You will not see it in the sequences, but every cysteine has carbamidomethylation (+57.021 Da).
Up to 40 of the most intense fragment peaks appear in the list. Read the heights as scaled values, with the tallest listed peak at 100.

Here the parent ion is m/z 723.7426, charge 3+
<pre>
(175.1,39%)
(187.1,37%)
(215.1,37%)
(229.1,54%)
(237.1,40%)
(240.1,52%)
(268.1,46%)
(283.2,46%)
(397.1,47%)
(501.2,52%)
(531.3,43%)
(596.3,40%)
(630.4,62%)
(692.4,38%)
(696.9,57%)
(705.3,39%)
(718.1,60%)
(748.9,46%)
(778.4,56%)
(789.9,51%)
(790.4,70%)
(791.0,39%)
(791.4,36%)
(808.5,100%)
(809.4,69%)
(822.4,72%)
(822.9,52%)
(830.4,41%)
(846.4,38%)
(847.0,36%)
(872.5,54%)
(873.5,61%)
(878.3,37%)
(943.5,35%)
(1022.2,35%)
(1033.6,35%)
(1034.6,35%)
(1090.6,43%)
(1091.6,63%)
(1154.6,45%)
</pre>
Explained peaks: 175.1 is y1 +R, 872.5 is y8, 1154.6 is y11 +GPK, 748.9 is y14++ +LEV, 822.4 is y15++ +F, 878.3 is y16++ +I, 943.5 is y17++ +E, 531.3 is y5-H2O, 718.1 is p-H2O+++
Putative peptide: QGVEIFLEVGPKPILLGM[Oxidation]GR
Confidence: probable, 90%
PTMs: oxidation on M18
Chemical formula: C99H165N25O27S
Monoisotopic mass: 2168.2027 Da
Precursor mass error: +1.5 ppm
Share of listed intensity explained: 22%
Bonds covered: 7 of 19
Measured neutral mass: 2168.206 Da
Residues the ladder does not order: Q1-V3, L7-V9, G10-K12, P13-G19

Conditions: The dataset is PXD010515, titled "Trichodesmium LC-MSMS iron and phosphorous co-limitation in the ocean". organism=Trichodesmium erythraeum IMS101. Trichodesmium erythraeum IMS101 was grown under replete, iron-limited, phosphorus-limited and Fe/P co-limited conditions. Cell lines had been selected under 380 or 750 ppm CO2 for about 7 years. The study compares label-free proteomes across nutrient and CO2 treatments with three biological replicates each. Sample conditions: strain: IMS101. Peptides were generated by digestion with trypsin. Data were collected on Orbitrap Fusion. Fragment masses are of low resolution, good to about 0.5 m/z.